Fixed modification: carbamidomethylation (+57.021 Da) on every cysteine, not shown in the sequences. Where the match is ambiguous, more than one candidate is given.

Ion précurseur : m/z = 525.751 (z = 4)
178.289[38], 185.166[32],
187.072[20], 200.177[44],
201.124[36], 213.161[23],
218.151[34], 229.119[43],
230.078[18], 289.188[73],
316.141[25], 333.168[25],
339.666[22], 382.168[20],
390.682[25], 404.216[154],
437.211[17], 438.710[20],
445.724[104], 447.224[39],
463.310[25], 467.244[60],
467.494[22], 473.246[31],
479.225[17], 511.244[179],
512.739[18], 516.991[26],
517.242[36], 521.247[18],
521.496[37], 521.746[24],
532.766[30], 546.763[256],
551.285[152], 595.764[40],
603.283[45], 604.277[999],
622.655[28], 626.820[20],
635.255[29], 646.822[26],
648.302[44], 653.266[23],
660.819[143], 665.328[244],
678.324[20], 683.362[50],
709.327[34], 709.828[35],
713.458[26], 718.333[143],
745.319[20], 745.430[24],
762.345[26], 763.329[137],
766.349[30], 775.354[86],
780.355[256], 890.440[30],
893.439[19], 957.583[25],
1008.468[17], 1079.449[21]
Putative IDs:
  KYRPETDMADLDNFDAAK | 99%
Bonds covered: 10 of 17; Species: Escherichia coli; Order not shown by the fragments: K1-D7, A17-K18
Fragment assignments: int. AD at 187.072; y2-NH3+ at 201.124; y2+ at 218.151; int. DL at 229.119; int. DN at 230.078; y3+ at 289.188; y6++ at 333.168; y7-NH3++ at 382.168; y7++ at 390.682; y4+ at 404.216; b7-NH3++ at 437.211; y8-NH3++ at 438.710; b7++ at 445.724; y8++ at 447.224; b12+++ at 479.225; b8++ at 511.244; b13+++ at 517.242; prec-H2O++++ at 521.247; prec-NH3++++ at 521.496; prec-NH3++++ 13C at 521.746; b9++ at 546.763; y5+ at 551.285; b10-NH3++ at 595.764; b10++ at 604.277; y6-NH3+ at 648.302; b11++ at 660.819; y6+ at 665.328; b12-H2O++ at 709.327; b12-H2O++ 13C at 709.828; b12++ at 718.333; y7-H2O+ at 762.345; y7-NH3+ at 763.329; b13-H2O++ at 766.349; b13++ at 775.354; y7+ at 780.355; b7+ at 890.440; y8+ at 893.439; y9+ at 1008.468

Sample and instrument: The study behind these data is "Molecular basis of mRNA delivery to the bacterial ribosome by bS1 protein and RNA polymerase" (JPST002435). Taxon: Escherichia coli. Sample details: fraction: peptide SEC fraction 9. The sample was digested using trypsin. Acquisition details: instrument Orbitrap Fusion Lumos, fragmentation HCD.